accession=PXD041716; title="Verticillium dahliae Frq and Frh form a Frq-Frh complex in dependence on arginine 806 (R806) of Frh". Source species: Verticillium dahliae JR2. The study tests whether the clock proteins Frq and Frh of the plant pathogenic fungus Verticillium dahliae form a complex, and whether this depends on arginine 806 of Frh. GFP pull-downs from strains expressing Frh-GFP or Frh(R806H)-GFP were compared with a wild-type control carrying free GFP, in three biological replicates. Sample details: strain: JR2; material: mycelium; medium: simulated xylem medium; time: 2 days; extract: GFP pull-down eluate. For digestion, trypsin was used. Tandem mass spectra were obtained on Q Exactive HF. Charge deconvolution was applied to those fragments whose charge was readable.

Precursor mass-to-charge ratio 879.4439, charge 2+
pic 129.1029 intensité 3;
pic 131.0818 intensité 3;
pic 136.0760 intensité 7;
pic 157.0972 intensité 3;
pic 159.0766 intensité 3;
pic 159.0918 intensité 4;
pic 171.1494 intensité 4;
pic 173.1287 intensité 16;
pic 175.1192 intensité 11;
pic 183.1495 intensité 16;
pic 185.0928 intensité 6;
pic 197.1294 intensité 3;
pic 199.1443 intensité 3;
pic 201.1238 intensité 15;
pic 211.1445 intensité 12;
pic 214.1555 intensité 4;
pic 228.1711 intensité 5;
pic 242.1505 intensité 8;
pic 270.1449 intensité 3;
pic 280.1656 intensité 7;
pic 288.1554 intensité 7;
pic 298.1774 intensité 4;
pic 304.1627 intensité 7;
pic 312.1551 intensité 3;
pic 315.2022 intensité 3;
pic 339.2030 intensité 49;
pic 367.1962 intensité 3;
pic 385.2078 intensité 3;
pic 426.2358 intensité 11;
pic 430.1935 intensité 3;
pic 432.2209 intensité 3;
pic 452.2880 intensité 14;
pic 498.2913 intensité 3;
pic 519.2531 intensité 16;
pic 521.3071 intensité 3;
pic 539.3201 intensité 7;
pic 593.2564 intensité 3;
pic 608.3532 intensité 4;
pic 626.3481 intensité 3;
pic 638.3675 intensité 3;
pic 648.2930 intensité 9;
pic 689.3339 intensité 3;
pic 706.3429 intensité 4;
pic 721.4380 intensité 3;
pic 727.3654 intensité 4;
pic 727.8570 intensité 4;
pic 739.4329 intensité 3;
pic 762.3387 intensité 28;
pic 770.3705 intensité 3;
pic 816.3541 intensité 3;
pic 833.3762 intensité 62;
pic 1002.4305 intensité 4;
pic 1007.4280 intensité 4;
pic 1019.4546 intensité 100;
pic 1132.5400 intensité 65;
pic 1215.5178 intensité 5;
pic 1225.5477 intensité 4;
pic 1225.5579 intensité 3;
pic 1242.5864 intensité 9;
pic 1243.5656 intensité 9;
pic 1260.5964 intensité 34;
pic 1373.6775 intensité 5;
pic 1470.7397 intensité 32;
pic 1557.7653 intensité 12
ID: SLSPLQLWANESQER - near certain
Modifications: none
Formula: C76H120N22O26
Calculated monoisotopic mass: 1756.8744 Da
Error: -0.7 ppm
Intensity explained: 87%
Precursor neutral mass: 1756.873 Da
Residues the ladder does not order: S1-L2
Fragment matches:
175.1192	y_1
304.1627	y_2
432.2209	y_3
519.2531	y_4
648.2930	y_5
762.3387	y_6
833.3762	y_7
1019.4546	y_8
1132.5400	y_9
1260.5964	y_10
1373.6775	y_11
1470.7397	y_12
1557.7653	y_13
201.1238	b_2
288.1554	b_3
385.2078	b_4
498.2913	b_5
626.3481	b_6
739.4329	b_7
816.3541	y_7-NH3
1002.4305	y_8-NH3
1242.5864	y_10-H2O
1243.5656	y_10-NH3
270.1449	b_3-H2O
367.1962	b_4-H2O
173.1287	a_2
157.0972	int SP-CO
183.1495	int PL-CO
185.0928	int SP
211.1445	int PL
214.1555	int LQ-CO
242.1505	int LQ
280.1656	int LSP-H2O
298.1774	int LSP
339.2030	int PLQ
426.2358	int SPLQ
452.2880	int PLQL
638.3675	int PLQLW
159.0918	immonium W